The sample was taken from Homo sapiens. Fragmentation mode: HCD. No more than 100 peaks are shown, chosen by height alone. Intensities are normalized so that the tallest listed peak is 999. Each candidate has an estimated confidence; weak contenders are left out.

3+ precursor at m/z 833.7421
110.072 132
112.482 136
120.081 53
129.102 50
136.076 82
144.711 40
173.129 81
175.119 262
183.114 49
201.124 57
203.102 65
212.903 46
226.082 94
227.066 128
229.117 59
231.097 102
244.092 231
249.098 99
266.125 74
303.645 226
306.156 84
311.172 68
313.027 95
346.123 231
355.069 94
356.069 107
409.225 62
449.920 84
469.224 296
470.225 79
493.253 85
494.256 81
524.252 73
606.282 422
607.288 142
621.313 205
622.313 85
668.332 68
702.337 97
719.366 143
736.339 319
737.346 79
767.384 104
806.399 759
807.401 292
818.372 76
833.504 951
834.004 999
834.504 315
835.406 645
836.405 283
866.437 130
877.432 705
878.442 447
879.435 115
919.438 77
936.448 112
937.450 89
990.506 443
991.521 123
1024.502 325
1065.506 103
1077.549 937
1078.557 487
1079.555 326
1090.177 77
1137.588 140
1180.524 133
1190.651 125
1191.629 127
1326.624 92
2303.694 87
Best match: HQNLQDVTEDQLSLASIHYMR via the M+1 peak
Posterior probability: 90%
Next best: none close
Backbone bonds with an ion: 16 of 20 | Protein's organism: Homo sapiens
What each peak is: [(175.119, "y(1)"), (306.156, "y(2)"), (469.224, "y(3)"), (606.282, "y(4)"), (303.645, "y(4)++"), (719.366, "y(5)"), (806.399, "y(6)"), (877.432, "y(7)"), (1077.549, "y(9)"), (266.125, "b(2)"), (493.253, "b(4)"), (621.313, "b(5)"), (736.339, "b(6)"), (835.406, "b(7)"), (936.448, "b(8)"), (1065.506, "b(9)"), (1180.524, "b(10)"), (702.337, "y(5)-NH3"), (249.098, "b(2)-NH3"), (524.252, "b(9)-H2O++"), (173.129, "internal VT-CO"), (183.114, "internal VT-H2O"), (201.124, "internal VT"), (203.102, "internal TE-CO"), (231.097, "internal TE"), (244.092, "internal QD"), (346.123, "internal TED"), (110.072, "imm. H"), (136.076, "imm. Y"), (470.225, "y(3) 13C"), (607.288, "y(4) 13C"), (622.313, "b(5) 13C"), (737.346, "b(6) 13C"), (807.401, "y(6) 13C"), (836.405, "b(7) 13C"), (878.442, "y(7) 13C"), (937.450, "b(8) 13C"), (1078.557, "y(9) 13C"), (1079.555, "y(9) 13C2")]